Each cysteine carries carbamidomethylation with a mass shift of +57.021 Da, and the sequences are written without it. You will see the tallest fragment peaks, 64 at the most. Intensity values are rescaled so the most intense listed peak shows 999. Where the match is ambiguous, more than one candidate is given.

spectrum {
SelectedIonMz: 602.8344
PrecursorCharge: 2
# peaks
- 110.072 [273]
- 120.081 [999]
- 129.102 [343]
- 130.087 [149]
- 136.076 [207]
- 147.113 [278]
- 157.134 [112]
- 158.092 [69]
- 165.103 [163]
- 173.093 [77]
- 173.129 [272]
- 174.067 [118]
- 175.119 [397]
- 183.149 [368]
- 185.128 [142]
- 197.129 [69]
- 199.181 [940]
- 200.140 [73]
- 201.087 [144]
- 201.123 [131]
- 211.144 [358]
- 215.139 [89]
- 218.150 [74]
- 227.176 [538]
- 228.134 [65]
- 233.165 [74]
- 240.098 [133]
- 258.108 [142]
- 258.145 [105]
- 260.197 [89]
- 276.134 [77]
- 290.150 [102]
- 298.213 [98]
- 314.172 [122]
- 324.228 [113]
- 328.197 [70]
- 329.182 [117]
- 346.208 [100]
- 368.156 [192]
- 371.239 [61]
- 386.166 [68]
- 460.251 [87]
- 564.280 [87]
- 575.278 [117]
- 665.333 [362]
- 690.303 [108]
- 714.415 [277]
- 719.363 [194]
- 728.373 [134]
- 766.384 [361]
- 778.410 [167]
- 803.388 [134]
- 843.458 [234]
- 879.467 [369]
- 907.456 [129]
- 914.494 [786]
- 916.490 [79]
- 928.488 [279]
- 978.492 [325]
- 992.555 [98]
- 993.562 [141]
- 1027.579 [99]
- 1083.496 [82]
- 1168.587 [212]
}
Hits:
1) ILAELTEM[Oxidation]IR, probability 99%
Mods: oxidation on M8
Precursor error: +0.8 ppm
Cleavages seen: 6 of 9
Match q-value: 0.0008
Neutral mass: 1203.654 Da
Assigned peaks: y1-17 = 158.092 | y1 = 175.119 | a2 = 199.181 | b2 = 227.176 | b3 = 298.213 | internal LAE = 314.172 | y3-64 = 371.239 | y4 = 564.280 | y5 = 665.333 | y6-64 = 714.415 | y6 = 778.410 | y7-64 = 843.458 | y7 = 907.456 | y8-64 = 914.494 | y8 = 978.492 | y9-64 = 1027.579

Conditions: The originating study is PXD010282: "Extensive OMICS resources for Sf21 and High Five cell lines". Organisms in this study: Spodoptera frugiperda and Trichoplusia ni. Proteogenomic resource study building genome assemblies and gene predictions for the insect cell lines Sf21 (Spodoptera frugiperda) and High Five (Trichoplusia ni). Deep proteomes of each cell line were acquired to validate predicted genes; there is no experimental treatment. Recorded for this sample: strain: Sf21; material: cells; extract: tryptic peptides, high pH reversed-phase prefractionated; method: MaxQuant Andromeda peak list, HCD FTMS. Protein digestion was performed with trypsin. Peaks come from MaxQuant's processed lists, in which most multiply charged fragments are given as 1+.